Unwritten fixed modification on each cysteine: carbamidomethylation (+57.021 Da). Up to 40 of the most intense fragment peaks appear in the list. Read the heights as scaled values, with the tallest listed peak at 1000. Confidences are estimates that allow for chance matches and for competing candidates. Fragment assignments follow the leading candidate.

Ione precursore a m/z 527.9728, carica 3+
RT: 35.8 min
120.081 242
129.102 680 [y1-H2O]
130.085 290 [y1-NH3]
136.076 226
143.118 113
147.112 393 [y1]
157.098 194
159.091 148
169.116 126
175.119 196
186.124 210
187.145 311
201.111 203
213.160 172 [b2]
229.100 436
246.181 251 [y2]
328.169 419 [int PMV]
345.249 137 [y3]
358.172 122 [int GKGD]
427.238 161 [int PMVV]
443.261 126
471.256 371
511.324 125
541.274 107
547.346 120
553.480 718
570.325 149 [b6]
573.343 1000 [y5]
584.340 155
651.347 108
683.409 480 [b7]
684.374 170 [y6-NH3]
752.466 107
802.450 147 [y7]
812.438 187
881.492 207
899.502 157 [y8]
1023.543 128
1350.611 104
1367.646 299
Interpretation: VLGKGDLPTQPMVVK - 0.99
Mods: none; Calculated monoisotopic mass: 1580.8960 Da; Bond coverage: 8 of 14; Precursor neutral mass: 1580.897 Da

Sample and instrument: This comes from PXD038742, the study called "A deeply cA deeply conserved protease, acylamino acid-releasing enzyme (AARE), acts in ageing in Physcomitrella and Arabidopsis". Sample conditions: organism: Physcomitrella patens. Digest: trypsin. The peptides were measured on Q Exactive.